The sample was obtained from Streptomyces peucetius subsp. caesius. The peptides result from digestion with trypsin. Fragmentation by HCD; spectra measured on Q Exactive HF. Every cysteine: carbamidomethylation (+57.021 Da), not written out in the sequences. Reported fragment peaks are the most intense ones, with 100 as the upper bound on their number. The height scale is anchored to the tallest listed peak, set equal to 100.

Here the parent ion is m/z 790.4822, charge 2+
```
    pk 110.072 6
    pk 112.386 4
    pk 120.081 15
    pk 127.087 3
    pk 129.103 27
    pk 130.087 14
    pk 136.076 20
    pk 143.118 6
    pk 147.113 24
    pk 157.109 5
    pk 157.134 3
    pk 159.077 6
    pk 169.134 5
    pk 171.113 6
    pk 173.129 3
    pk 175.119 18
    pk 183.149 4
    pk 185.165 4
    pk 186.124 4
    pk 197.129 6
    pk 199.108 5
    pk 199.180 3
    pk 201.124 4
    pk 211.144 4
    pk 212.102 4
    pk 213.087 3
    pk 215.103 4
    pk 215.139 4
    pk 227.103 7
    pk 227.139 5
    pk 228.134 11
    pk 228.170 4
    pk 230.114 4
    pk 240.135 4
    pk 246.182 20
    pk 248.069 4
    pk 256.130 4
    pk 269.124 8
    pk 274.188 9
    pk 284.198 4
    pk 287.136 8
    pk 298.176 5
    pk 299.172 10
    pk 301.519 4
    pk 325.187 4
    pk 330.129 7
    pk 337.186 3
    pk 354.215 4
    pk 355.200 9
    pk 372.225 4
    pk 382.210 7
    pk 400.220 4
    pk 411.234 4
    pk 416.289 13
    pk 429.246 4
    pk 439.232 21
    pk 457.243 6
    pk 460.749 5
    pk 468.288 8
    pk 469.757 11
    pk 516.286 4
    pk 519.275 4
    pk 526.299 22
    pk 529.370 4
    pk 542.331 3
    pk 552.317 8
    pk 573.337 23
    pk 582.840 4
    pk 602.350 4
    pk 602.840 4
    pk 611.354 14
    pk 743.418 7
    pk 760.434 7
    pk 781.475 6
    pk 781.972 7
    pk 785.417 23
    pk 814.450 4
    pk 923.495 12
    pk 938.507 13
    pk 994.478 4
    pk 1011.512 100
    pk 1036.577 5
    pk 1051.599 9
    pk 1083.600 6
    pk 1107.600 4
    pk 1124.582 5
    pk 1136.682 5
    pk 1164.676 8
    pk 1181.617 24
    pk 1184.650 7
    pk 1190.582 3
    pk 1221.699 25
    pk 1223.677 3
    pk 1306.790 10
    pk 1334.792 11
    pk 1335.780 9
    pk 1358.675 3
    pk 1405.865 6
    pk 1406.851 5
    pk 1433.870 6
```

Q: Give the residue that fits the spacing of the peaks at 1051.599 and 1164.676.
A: The gap amounts to 113.077; the matching residue is leucine or isoleucine (L/I) at residue mass 113.084.

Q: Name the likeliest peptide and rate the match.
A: RPLTPTGTNLLGLVK
ID confidence: 0.99

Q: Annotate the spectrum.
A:
129.10 → y1-H2O
130.09 → y1-NH3
147.11 → y1
228.17 → y2-H2O
246.18 → y2
256.13 → internal PTG
284.20 → internal LLG
416.29 → y4
460.75 → b9-H2O 2+
468.29 → b4
469.76 → b9 2+
526.30 → b10 2+
529.37 → y5
582.84 → b11 2+
602.35 → b12-H2O 2+
602.84 → b12-NH3 2+
611.35 → b12 2+
781.48 → p-H2O 2+
781.97 → p-NH3 2+
938.51 → b9
1051.60 → b10
1136.68 → a11
1164.68 → b11
1221.70 → b12
1306.79 → a13
1334.79 → b13
Likely also present: SAAGLGLPEPDLGEVR/2 at m/z 790.92, with b2 159.08, y1 175.12, b3 230.11, y2 274.19, b4 287.14, b5 400.22, b6 457.24, y5 573.34, y7 785.42, y9 1011.51, y11 1181.62